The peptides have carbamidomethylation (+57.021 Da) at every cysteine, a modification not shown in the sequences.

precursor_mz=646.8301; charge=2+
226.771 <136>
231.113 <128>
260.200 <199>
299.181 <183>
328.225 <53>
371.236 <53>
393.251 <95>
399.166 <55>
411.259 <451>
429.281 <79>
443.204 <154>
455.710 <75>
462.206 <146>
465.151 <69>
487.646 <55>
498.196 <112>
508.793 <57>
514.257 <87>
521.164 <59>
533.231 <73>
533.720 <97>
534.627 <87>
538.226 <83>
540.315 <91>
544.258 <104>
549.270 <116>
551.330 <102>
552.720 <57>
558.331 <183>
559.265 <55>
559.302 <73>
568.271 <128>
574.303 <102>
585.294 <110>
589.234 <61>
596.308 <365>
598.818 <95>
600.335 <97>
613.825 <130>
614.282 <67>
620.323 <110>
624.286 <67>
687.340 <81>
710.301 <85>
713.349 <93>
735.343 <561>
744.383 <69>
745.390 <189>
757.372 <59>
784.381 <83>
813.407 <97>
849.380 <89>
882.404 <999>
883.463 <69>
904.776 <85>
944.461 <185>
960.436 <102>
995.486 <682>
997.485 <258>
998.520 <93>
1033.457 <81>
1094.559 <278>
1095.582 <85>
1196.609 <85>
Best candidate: TPVLFDACEIK (prob. 99%)
Modifications: only the fixed ones
Calculated monoisotopic mass: 1291.6482 Da
Explained intensity: 46%
Backbone bonds with an ion: 7 of 10
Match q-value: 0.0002
Peaks accounted for:
260.20	y2
549.27	y4
735.34	y6
882.40	y7
995.49	y8
1094.56	y9
596.31	y10++
411.26	b4
558.33	b5
744.38	b7
1033.46	b9
371.24	y3-H2O
393.25	b4-H2O
540.32	b5-H2O

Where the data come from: Species: Ovis aries. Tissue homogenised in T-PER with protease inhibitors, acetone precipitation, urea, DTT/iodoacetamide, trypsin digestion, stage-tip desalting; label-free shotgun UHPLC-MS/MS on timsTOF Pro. Proteins were cut into peptides with trypsin. Tandem mass spectra were obtained on timsTOF Pro.